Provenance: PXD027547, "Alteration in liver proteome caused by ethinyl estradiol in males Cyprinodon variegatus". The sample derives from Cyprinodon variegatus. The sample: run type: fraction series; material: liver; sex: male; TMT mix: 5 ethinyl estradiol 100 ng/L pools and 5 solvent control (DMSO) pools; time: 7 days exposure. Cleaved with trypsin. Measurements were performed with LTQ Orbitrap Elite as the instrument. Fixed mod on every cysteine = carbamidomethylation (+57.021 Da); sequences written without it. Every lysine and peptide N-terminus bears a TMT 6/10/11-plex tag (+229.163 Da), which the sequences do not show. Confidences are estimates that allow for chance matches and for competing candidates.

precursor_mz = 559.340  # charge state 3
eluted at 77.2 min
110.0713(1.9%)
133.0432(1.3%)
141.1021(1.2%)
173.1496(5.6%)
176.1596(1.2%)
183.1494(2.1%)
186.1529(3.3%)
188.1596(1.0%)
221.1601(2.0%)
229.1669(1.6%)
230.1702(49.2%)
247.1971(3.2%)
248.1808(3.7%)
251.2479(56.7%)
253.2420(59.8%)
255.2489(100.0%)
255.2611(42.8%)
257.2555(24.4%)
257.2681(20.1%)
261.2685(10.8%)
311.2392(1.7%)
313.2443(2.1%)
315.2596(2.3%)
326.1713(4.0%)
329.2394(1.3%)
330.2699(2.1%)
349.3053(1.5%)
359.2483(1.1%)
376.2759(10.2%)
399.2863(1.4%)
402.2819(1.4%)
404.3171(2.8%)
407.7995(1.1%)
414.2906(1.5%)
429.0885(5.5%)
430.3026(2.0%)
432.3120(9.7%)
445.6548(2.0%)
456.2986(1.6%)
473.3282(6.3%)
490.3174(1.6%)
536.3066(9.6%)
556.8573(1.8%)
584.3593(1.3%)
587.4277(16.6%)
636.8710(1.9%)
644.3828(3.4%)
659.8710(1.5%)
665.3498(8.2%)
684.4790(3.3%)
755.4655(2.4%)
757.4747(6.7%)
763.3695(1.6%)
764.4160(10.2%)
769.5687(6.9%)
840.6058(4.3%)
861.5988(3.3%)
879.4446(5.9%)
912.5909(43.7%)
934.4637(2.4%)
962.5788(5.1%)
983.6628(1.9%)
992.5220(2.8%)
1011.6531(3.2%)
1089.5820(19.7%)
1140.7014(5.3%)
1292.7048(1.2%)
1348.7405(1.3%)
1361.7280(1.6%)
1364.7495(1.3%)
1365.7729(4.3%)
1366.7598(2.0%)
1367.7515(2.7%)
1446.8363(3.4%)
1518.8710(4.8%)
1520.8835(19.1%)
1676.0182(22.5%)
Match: KPLDVECK, 99%
Molecular formula: C66[13C]12H133N14[15N]3O20S
Calculated monoisotopic mass: 1674.9947 Da
Observed mass: 1674.998 Da
Interpreted peaks: 230.1702: intact tag; 912.5909: b4; 1089.5820: y7; 587.4277: b1; 764.4160: y4; 376.2759: y1; 536.3066: y2; 665.3498: y3; 769.5687: a3; 879.4446: y5; 1140.7014: b6; 326.1713: internal PLD; 684.4790: b2; 1011.6531: b5; 992.5220: y6; 983.6628: a5; 399.2863: b3^2; 133.0432: immonium C(cam); 359.2483: y1-17